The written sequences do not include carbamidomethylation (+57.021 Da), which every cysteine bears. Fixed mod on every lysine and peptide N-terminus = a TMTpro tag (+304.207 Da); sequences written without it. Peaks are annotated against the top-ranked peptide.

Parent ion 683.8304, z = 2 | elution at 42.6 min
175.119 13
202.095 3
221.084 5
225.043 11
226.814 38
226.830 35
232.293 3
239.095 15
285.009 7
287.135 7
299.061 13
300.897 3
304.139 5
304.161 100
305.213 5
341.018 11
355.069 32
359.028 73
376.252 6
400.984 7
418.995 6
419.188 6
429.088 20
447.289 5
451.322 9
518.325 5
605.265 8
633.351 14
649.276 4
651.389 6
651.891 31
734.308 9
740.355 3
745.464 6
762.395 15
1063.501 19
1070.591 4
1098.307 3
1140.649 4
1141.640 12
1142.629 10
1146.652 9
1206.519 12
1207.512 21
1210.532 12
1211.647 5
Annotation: 175.119 (y1); 304.161 (y2); 419.188 (y3); 605.265 (y4); 734.308 (y5); 376.252 (b1); 447.289 (b2); 518.325 (b3); 633.351 (b4); 762.395 (b5); 1063.501 (b7); 287.135 (y2-NH3); 305.213 (cleaved tag)
Likeliest peptide: AAADEWDER [0.99]
Modified residues: only the fixed ones
Molecular formula: C52[13C]7H88N14[15N]2O21
Theoretical neutral mass: 1365.6485 Da
Precursor error: -1.7 ppm
Backbone bonds with an ion: 8 of 8
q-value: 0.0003
Precursor neutral mass: 1365.646 Da

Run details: Enzymatic digestion was performed using trypsin. Acquisition was done on Orbitrap Fusion Lumos.